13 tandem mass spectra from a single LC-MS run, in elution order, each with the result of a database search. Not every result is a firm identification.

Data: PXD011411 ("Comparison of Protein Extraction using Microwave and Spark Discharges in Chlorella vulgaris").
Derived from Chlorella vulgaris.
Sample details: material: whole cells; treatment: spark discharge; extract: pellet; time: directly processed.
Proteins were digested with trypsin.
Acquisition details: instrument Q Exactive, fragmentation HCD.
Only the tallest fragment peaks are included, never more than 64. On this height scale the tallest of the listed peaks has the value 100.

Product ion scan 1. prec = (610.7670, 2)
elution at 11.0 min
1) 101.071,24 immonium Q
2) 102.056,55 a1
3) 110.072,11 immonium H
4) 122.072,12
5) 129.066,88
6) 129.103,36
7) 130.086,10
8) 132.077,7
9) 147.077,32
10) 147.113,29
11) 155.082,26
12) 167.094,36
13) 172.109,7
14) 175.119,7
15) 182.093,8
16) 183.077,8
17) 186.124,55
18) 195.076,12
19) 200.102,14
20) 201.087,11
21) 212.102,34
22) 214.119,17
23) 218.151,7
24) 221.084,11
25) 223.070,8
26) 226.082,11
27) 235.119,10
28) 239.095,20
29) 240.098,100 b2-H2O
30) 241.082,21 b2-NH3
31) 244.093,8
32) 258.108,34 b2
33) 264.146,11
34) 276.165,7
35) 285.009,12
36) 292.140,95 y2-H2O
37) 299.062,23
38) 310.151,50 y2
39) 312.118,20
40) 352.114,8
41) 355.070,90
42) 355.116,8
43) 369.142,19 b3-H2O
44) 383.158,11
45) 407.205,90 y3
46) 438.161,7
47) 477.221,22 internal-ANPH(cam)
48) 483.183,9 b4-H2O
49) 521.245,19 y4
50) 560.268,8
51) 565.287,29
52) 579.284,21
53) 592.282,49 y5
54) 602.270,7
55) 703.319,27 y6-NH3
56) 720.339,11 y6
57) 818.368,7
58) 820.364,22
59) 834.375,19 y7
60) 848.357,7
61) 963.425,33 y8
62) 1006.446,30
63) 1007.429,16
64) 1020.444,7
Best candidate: EQENQANPH(cam)P
Probability correct: 0.75

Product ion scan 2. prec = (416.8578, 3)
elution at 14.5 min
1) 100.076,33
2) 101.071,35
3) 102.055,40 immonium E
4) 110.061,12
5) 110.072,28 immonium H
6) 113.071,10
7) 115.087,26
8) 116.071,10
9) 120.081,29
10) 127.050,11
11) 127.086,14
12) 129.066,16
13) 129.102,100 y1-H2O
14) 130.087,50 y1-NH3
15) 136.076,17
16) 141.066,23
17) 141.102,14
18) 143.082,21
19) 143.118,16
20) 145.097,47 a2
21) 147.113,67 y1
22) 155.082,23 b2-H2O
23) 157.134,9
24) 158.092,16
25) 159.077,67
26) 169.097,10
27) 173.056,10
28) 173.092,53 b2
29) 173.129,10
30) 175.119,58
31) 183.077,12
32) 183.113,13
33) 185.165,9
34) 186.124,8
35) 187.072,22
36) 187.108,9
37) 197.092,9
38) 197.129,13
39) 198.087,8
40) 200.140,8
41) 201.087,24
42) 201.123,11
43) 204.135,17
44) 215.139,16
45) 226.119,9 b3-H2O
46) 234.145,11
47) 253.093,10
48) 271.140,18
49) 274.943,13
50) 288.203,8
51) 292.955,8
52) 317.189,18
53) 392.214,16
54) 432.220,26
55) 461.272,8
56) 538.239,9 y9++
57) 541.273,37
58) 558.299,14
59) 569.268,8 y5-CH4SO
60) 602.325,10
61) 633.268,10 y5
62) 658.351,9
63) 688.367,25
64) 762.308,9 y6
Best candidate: ATAELEHDSM(ox)K with an M+1 precursor
Probability correct: 0.60
Next best: ATAELEH(ox)DSMK with an M+1 precursor, probability 0.10
Same sequence; the site is what is uncertain.

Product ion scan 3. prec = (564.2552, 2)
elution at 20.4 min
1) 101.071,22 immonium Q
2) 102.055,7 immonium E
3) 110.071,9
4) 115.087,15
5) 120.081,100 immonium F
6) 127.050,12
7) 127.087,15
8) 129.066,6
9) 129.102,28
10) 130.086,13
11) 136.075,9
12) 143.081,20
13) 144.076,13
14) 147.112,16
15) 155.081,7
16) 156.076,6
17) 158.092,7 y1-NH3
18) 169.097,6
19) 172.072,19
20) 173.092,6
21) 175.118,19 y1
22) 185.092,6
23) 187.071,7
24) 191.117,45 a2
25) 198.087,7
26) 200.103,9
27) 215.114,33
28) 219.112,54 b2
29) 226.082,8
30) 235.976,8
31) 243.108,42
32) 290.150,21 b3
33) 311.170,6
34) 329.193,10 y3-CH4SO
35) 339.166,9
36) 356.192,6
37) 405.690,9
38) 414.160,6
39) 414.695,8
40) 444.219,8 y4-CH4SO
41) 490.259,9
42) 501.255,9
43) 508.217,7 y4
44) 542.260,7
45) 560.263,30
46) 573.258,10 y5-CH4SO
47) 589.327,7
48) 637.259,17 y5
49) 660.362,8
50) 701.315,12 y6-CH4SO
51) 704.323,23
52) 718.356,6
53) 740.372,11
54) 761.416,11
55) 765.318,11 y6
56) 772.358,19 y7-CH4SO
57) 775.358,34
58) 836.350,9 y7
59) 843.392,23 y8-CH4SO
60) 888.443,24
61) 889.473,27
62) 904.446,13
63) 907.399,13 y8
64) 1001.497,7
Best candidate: FAAAQEDM(ox)AR with an M+2 precursor
Probability correct: 0.99

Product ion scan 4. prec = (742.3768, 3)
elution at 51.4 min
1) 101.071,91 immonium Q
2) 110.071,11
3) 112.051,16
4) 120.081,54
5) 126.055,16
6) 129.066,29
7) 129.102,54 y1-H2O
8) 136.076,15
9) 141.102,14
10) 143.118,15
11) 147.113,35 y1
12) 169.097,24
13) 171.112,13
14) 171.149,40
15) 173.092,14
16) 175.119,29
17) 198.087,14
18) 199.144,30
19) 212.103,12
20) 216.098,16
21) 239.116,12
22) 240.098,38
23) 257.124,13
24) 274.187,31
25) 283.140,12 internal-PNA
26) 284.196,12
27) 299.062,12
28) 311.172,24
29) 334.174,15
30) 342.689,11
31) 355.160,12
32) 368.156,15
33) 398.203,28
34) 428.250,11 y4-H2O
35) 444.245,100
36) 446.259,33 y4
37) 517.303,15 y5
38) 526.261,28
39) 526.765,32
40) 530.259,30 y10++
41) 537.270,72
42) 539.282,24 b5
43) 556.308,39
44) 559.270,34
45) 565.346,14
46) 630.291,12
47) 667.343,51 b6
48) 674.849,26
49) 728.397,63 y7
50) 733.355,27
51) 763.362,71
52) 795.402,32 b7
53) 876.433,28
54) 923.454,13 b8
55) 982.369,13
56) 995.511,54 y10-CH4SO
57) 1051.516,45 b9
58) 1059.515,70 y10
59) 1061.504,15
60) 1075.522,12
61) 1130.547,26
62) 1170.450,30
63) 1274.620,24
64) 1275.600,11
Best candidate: IPAEQQQQQLPSM(ox)PNAPTTK with an M+2 precursor
Probability correct: 0.98

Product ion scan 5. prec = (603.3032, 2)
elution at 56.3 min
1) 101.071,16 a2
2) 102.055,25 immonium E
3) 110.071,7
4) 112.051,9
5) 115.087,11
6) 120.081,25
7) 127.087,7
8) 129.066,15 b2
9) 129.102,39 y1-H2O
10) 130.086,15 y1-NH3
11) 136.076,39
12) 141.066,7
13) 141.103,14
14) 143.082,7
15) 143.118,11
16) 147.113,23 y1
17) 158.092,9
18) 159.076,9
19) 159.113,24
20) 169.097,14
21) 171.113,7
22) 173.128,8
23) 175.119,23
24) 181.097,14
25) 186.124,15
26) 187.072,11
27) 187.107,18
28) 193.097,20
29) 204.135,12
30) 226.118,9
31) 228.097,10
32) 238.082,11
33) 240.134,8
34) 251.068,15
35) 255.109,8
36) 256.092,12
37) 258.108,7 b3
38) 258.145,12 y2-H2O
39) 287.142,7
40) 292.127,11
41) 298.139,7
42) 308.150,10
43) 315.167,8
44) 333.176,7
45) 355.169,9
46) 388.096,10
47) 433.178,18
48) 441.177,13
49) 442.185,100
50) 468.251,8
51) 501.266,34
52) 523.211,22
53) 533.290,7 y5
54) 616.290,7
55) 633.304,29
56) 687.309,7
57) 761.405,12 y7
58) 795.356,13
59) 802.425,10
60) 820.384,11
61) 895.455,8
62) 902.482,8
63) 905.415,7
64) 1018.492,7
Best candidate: AGESVDLASVEK with an M+1 precursor
Probability correct: 0.75

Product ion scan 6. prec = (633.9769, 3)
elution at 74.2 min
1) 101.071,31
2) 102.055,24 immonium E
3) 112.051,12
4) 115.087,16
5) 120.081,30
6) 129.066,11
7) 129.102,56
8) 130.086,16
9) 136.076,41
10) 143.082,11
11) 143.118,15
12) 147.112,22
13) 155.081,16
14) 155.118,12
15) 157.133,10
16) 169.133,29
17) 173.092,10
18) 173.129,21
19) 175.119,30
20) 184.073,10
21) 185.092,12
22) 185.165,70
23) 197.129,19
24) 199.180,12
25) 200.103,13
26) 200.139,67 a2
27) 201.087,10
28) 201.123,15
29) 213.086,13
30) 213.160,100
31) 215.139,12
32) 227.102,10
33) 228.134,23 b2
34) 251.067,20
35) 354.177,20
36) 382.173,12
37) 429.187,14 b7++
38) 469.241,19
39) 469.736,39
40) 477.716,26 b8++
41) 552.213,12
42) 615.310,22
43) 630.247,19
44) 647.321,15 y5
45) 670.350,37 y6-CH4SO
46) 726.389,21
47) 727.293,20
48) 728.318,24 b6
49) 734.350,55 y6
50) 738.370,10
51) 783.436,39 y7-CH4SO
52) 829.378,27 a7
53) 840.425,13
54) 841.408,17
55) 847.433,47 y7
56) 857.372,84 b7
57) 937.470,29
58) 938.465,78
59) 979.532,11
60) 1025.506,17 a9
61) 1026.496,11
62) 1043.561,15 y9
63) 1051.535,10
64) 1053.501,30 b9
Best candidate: (cam)-GIDRDNEPVLSM(ox)RPLD
Probability correct: 0.35

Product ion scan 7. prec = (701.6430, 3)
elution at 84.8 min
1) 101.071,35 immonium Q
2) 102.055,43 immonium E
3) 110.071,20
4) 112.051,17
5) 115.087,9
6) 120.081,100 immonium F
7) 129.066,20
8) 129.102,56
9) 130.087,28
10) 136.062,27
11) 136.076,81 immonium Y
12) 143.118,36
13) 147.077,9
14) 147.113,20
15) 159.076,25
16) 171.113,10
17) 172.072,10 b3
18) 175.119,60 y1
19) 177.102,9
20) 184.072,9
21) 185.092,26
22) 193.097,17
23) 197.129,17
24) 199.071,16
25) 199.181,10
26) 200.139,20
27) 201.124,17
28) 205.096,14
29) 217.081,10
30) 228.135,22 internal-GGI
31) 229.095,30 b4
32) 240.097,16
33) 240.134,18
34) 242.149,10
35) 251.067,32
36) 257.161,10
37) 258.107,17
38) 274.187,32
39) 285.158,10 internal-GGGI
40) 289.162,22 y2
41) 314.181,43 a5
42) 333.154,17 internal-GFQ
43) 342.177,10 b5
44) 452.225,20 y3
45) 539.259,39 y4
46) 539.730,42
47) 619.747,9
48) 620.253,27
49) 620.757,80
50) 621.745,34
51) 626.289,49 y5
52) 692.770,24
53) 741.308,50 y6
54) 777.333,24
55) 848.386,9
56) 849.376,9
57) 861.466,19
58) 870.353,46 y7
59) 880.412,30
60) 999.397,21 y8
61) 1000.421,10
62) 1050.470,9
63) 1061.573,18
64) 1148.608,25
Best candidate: GGGGIGFQLDNSEEDSSYNR with an M+1 precursor
Probability correct: 0.98

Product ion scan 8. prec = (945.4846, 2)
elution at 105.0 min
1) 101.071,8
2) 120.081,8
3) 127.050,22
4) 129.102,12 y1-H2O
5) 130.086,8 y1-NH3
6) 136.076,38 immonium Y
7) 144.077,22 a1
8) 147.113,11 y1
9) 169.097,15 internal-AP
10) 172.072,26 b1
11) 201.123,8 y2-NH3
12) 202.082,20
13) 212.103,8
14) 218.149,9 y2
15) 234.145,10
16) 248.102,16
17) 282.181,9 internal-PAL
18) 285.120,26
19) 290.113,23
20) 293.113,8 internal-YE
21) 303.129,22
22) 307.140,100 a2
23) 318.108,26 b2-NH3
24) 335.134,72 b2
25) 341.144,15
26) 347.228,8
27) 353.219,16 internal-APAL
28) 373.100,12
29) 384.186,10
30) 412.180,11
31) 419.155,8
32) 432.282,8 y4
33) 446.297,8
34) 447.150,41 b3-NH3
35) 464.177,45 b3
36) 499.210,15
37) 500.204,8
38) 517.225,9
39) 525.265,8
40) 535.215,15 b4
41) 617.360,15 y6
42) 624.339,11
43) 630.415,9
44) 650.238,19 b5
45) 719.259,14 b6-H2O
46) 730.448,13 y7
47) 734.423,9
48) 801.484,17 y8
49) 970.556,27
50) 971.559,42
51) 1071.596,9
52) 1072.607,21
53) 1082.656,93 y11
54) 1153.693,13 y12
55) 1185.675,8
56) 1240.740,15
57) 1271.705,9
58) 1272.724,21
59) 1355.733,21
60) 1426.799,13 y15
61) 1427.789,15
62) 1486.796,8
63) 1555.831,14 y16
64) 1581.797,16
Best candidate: (cam)-NYEADSAPALALNATIAK
Probability correct: 0.80

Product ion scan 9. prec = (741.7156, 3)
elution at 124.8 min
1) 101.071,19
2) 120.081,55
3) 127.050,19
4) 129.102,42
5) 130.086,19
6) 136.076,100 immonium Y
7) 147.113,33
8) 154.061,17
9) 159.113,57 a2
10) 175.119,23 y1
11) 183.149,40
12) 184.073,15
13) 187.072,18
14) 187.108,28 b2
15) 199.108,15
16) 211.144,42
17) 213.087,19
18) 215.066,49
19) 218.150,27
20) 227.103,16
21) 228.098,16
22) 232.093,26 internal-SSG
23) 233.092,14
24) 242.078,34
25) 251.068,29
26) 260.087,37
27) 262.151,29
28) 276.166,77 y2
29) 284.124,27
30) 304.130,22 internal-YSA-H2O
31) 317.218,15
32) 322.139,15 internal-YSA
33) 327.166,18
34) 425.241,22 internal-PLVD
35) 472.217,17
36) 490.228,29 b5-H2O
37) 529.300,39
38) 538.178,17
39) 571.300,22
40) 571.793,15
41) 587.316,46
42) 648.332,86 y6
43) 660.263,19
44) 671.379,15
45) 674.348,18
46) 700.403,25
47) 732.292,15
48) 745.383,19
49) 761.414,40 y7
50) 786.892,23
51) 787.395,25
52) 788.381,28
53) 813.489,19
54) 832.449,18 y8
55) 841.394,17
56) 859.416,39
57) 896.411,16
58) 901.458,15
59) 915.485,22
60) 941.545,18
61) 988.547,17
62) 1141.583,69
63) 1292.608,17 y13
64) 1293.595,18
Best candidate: SVYSAIPLVDSSGNALGSLDTR with an M+1 precursor
Probability correct: 0.90

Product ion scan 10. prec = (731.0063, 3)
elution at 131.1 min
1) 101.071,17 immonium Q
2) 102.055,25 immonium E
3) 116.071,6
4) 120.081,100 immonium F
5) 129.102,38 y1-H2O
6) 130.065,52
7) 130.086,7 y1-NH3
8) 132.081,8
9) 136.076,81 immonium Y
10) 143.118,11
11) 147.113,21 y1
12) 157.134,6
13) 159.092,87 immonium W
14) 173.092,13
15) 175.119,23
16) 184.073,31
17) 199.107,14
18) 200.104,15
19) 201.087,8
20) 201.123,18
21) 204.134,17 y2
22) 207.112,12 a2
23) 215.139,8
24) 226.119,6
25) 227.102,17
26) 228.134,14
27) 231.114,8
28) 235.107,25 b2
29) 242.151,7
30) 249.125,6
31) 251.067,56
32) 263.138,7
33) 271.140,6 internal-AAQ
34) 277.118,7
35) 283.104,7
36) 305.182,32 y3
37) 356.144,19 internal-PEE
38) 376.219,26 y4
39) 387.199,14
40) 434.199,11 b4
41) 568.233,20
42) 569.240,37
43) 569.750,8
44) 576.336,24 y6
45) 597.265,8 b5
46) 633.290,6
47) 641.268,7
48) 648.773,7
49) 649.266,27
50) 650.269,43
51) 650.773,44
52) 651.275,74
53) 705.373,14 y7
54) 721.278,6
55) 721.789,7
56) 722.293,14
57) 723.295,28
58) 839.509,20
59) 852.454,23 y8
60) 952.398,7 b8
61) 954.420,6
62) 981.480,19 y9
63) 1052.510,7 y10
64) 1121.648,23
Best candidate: YAAQYPEEWAEFESIATGK with an M+1 precursor
Probability correct: 0.99

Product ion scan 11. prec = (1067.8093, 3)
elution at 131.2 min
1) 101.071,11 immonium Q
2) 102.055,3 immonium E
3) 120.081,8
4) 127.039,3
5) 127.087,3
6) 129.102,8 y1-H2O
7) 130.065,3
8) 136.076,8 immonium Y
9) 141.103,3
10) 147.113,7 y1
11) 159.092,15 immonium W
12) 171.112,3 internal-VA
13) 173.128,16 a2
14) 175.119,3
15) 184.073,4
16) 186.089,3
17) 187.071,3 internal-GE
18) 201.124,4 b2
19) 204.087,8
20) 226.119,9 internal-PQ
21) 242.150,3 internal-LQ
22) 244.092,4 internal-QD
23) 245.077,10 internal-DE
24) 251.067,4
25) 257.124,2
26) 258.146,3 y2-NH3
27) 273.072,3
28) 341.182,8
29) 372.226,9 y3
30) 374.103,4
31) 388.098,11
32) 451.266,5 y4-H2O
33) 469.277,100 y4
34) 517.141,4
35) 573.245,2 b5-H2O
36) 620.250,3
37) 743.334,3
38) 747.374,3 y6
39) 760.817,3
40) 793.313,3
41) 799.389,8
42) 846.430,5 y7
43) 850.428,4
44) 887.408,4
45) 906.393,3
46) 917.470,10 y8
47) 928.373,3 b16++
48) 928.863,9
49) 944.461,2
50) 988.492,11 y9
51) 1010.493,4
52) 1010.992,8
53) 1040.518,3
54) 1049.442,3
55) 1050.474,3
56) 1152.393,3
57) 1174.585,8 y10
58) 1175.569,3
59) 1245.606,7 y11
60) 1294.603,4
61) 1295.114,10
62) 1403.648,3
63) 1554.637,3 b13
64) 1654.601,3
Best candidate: SLQDM(ox)LDEDGRDYGEDVAWAAVYDPPQK with an M+2 precursor
Probability correct: 0.90

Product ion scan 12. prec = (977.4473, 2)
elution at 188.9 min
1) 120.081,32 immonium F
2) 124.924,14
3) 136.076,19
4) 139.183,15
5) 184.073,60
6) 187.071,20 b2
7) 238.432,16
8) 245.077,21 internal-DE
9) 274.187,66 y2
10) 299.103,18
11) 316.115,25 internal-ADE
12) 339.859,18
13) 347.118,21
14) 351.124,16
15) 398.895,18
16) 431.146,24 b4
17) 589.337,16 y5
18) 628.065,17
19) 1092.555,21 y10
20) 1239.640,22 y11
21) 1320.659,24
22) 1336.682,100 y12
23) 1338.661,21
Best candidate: DADEADPFGLDAFLSDVR with an M+1 precursor
Probability correct: 0.90

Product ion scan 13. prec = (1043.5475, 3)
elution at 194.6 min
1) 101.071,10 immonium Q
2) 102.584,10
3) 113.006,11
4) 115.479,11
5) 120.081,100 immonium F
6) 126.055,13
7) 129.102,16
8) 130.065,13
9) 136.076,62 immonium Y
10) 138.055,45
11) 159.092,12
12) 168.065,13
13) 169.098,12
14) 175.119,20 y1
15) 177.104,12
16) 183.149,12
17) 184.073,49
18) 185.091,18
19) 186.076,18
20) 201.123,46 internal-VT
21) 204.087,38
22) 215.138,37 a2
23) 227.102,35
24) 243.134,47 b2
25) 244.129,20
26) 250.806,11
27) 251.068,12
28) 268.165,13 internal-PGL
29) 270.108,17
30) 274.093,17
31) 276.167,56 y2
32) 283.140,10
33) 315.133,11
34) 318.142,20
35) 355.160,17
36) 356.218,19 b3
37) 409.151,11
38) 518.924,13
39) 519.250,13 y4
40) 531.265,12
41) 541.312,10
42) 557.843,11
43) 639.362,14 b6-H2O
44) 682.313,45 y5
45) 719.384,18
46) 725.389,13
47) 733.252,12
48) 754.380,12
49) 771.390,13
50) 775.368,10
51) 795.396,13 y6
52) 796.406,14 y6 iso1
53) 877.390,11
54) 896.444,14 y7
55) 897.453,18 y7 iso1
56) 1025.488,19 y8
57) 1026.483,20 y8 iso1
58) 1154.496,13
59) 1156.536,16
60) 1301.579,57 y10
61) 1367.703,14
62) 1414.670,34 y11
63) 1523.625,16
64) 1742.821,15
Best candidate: ELLVTTPGLGQYISGAILFEETLYQDTR with an M+1 precursor
Probability correct: 0.90